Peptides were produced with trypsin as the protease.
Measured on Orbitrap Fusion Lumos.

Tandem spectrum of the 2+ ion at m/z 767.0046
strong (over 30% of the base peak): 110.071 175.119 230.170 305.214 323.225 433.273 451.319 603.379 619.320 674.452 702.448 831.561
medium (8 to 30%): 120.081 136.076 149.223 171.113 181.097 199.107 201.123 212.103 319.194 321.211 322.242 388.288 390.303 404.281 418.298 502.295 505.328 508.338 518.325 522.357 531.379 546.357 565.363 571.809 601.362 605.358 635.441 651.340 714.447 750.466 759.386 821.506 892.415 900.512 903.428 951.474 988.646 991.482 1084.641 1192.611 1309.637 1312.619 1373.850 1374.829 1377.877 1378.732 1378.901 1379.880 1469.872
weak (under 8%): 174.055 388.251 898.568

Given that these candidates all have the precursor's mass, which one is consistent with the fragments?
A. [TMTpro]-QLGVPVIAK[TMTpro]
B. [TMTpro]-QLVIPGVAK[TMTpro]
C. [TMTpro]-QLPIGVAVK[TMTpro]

Best fit: A
Matching the b and y ions to the spectrum gives 9 for A, 5 for B and 3 for C.

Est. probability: 99%
Fragment annotation: 451.319: y1, 522.357: y2, 635.441: y3, 831.561: y5, 433.273: b1, 546.357: b2, 603.379: b3, 702.448: b4, 898.568: b6, 505.328: y2-17, 674.452: a4, 305.214: cleaved tag